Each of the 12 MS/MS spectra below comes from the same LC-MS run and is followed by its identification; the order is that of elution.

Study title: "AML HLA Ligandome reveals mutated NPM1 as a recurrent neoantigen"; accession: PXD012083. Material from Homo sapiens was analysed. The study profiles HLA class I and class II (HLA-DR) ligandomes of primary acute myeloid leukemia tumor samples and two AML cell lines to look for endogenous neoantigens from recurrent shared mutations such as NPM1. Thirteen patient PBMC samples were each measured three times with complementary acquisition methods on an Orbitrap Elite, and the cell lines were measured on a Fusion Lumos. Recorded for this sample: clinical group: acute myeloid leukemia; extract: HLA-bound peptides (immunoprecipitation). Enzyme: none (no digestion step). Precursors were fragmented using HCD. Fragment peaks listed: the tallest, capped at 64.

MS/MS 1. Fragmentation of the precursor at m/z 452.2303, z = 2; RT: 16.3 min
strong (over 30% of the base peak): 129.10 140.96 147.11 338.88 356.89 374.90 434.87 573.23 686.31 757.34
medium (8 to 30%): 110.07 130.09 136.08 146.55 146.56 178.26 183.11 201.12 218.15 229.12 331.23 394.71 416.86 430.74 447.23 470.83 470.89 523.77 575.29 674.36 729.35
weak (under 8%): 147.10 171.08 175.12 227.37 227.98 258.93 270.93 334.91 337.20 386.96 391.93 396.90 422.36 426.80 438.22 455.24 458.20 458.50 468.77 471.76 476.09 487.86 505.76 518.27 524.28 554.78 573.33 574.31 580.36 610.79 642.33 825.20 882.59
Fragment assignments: y(1) +K (147.11) | y(2) +A (218.15) | y(3) +L (331.23) | y(6)++ +RAD (337.20) | y(7)++ +D (394.71) | b(4) (458.20) | b(5) +D (573.23) | b(6) +L (686.31) | b(7) +A (757.34) | y(1)-H2O (129.10) | y(1)-NH3 (130.09) | y(2)-NH3 (201.12) | a(7) (729.35)
Candidate: DDRADLAK (95%)

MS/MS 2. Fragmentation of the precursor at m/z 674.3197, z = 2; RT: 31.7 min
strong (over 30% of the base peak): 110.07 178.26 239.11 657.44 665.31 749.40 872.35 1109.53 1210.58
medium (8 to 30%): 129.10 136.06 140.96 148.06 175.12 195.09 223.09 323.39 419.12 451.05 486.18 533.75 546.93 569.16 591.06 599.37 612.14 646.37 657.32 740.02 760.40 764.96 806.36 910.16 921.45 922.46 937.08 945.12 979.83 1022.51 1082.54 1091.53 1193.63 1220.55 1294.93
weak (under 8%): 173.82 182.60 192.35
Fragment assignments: y(1) +R (175.12) | y(7) (749.40) | y(9) +GD (921.45) | y(11) +ST (1109.53) | y(12) +T (1210.58) | b(2) +HT (239.11) | y(11)-H2O (1091.53) | precursor-H2O++ (665.31) | Imm-H (110.07) | y(9) 13C (922.46)
Candidate: HTSTGDGTAMITR (99%)

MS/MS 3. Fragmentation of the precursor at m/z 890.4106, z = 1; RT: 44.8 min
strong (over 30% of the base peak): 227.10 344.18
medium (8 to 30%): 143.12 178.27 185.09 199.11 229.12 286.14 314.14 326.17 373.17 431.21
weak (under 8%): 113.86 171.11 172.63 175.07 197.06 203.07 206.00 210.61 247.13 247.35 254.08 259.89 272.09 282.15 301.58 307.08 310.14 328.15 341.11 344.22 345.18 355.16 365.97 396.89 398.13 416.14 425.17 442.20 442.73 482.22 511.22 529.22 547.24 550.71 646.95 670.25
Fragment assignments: y(2) +EV (247.13) | y(3) +P (344.18) | y(4) +S (431.21) | b(2) +GI (171.11) | b(3) +D (286.14) | b(4) +S (373.17) | b(6) +SS (547.24) | y(2)-H2O (229.12) | y(3)-H2O (326.17) | b(4)-H2O (355.16) | b(5)-H2O (442.20) | b(6)-H2O (529.22) | a(2) (143.12) | a(4) (345.18) | internal SS (175.07) | internal SP (185.09) | internal PE-CO (199.11) | internal DS (203.07) | internal PE (227.10) | internal SPE (314.14)
Candidate: GIDSSSPEV (95%)

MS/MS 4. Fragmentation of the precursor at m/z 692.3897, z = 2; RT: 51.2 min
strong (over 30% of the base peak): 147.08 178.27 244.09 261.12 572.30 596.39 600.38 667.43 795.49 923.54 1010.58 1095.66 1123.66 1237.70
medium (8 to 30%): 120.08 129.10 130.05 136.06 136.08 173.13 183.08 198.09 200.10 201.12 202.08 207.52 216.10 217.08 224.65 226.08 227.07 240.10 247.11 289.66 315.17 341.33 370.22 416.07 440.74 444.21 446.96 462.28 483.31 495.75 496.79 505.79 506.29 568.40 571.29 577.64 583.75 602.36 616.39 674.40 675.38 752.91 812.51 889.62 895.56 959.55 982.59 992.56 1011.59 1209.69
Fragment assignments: y(1) +Q (147.08) | y(2) +N (261.12) | b(3) +VNR (370.22) | b(4) +L (483.31) | b(5) +L (596.39) | b(6) +A (667.43) | b(7) +Q (795.49) | b(8) +Q (923.54) | b(8)++ (462.28) | b(9) +S (1010.58) | b(9)++ (505.79) | b(10) +L (1123.66) | b(11) +N (1237.70) | y(1)-NH3 (130.05) | y(2)-NH3 (244.09) | y(4)-NH3 (444.21) | b(9)-H2O (992.56) | a(9) (982.59) | a(10) (1095.66) | internal SL-CO (173.13) | internal AQ (200.10) | internal SL (201.12) | internal QS (216.10) | internal SLN (315.17) | b(9)++ 13C (506.29)
Candidate: VNRLLAQQSLNQ (99%)

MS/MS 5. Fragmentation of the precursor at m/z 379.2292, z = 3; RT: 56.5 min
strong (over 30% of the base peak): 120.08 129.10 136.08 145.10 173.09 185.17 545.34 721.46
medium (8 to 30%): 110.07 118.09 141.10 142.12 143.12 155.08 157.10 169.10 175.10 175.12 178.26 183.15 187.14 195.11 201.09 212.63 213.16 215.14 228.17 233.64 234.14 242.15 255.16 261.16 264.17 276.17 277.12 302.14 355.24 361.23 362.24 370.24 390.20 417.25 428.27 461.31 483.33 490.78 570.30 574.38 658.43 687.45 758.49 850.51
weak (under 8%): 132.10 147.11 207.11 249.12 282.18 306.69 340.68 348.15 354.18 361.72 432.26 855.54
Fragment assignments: y(1) +K (147.11) | y(2) +S (234.14) | y(3) +K (362.24) | y(4) +V (461.31) | y(5) +L (574.38) | y(6) +F (721.46) | y(7) +E (850.51) | b(2) +IT (215.14) | y(1)-H2O (129.10) | y(7)-NH3++ (417.25) | a(2) (187.14) | internal TAE (302.14) | internal AEF (348.15) | internal EFL (390.20) | Imm-F (120.08)
Candidate: ITAEFLVKSK (99%)

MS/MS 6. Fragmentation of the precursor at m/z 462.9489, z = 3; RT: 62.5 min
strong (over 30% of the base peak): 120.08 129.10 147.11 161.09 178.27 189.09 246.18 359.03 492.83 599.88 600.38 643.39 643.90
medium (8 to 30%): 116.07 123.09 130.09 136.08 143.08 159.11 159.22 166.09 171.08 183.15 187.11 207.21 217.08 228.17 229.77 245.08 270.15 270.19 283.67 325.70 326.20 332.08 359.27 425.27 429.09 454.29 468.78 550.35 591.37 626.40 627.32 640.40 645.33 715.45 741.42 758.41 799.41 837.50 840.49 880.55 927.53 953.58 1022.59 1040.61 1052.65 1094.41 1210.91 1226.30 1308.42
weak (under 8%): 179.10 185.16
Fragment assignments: y(1) +K (147.11) | y(2) +V (246.18) | y(3) +I (359.27) | y(8)++ (492.83) | y(9)++ +D (550.35) | y(10)++ +V (599.88) | y(11)++ +S (643.39) | b(2) +TS (189.09) | y(1)-H2O (129.10) | y(1)-NH3 (130.09) | y(2)-H2O (228.17) | y(10)-NH3++ (591.37) | b(2)-H2O (171.08) | b(3)-H2O (270.15) | a(2) (161.09) | y(10)++ 13C (600.38)
Candidate: TSVDLRDIKIVK (99%)

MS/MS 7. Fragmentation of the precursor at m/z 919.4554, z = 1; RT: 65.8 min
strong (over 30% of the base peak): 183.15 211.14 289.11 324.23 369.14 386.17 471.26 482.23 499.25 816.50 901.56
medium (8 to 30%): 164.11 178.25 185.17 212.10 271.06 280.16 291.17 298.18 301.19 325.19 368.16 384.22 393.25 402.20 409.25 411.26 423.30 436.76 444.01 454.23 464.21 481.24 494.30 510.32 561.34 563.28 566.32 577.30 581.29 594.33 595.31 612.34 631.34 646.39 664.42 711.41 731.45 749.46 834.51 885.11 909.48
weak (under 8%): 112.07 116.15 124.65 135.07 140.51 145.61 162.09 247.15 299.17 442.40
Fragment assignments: y(6) (631.34) | b(3) +SSN (289.11) | b(4) +P (386.17) | b(5) +I (499.25) | b(6) +I (612.34) | b(7) +V (711.41) | b(4)-H2O (368.16) | b(4)-NH3 (369.14) | b(5)-H2O (481.24) | b(5)-NH3 (482.23) | b(6)-H2O (594.33) | b(6)-NH3 (595.31) | a(5) (471.26) | internal PII (324.23) | internal NPI (325.19) | internal PIIV (423.30) | internal PIIVS (510.32)
Candidate: SSNPIIVSC (95%)

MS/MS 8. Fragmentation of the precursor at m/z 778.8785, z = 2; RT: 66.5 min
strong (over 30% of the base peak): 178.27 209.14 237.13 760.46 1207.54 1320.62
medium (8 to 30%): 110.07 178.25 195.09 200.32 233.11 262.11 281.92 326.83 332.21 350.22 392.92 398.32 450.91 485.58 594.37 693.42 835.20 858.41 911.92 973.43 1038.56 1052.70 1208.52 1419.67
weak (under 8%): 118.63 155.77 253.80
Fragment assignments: y(7) (858.41) | y(8) +D (973.43) | y(10) +SF (1207.54) | y(11) +I (1320.62) | y(12) +V (1419.67) | b(2) +HV (237.13) | b(3) +I (350.22) | b(3)-H2O (332.21) | a(2) (209.14) | Imm-H (110.07)
Candidate: HVISFDGSYVNYR (90%)

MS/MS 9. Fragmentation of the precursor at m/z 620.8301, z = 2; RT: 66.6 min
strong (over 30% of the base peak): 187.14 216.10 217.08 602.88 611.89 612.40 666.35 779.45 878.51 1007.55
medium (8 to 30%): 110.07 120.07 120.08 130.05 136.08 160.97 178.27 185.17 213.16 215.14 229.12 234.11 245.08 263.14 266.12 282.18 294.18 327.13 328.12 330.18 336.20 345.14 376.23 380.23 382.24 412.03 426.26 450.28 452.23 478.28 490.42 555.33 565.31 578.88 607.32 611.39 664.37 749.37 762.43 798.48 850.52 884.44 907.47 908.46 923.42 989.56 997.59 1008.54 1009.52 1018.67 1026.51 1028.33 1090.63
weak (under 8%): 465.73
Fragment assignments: y(1) +T (120.07) | y(2) +N (234.11) | b(2) +TL (215.14) | b(6) (666.35) | b(7) +L (779.45) | b(8) +V (878.51) | b(9) +E (1007.55) | y(2)-H2O (216.10) | y(2)-NH3 (217.08) | y(3)-H2O (345.14) | a(2) (187.14) | a(8) (850.52) | internal SVHQ (452.23) | internal VHQL (478.28) | Imm-H (110.07)
Candidate: TLSVHQLVENT (95%)

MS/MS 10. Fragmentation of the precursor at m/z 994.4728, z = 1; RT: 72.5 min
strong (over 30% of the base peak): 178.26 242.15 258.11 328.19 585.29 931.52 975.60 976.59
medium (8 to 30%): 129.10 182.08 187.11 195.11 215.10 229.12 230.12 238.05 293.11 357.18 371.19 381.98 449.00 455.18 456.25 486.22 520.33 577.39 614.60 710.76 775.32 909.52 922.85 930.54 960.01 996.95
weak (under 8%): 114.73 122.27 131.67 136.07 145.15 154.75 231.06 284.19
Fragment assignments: y(1) +Y (182.08) | b(2) +DV (215.10) | b(3) +I (328.19) | b(4) +Q (456.25) | b(5) +E (585.29) | y(2)-H2O (293.11) | a(2) (187.11) | Imm-Y (136.07)
Candidate: DVIQEVEY (90%)

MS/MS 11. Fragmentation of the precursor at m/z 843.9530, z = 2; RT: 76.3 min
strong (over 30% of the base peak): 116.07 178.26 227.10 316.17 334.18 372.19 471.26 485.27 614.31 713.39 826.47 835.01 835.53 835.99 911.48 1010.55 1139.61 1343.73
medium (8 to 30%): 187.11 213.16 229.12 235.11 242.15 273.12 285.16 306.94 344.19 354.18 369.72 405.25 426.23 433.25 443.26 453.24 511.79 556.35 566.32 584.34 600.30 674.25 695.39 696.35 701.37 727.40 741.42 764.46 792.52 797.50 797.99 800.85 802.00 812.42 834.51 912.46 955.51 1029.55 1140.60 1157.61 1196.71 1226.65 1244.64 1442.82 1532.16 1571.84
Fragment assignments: y(1) +P (116.07) | y(11) (1157.61) | b(2) +FS (235.11) | b(3) +V (334.18) | b(4) +V (433.25) | b(12) (1244.64) | b(13) +V (1343.73) | b(15) +VE (1571.84) | y(2)-H2O (227.10) | y(9)-H2O (955.51) | y(11)-H2O (1139.61) | y(11)-NH3 (1140.60) | b(3)-H2O (316.17) | b(12)-H2O (1226.65) | b(12)-NH3++ (614.31) | b(14)-NH3++ (713.39) | a(4) (405.25)
Candidate: FSVVPSPKVSDTVVEP (98%)

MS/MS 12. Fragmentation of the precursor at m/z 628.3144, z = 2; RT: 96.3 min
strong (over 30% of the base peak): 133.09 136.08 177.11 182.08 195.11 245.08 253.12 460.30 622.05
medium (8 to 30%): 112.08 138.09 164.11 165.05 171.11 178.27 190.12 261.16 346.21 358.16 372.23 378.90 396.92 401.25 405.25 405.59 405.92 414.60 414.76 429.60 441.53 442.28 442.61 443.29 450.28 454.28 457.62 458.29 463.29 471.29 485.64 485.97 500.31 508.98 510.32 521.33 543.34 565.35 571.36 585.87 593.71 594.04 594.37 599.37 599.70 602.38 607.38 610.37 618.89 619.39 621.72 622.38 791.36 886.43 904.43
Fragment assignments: y(1) +Y (182.08) | y(2) +A (253.12) | b(2) +DE (245.08) | b(3) +I (358.16) | b(7) (791.36) | b(8) +L (904.43) | b(8)-H2O (886.43) | Imm-Y (136.08)
Candidate: DEIFQTGLVAY (95%)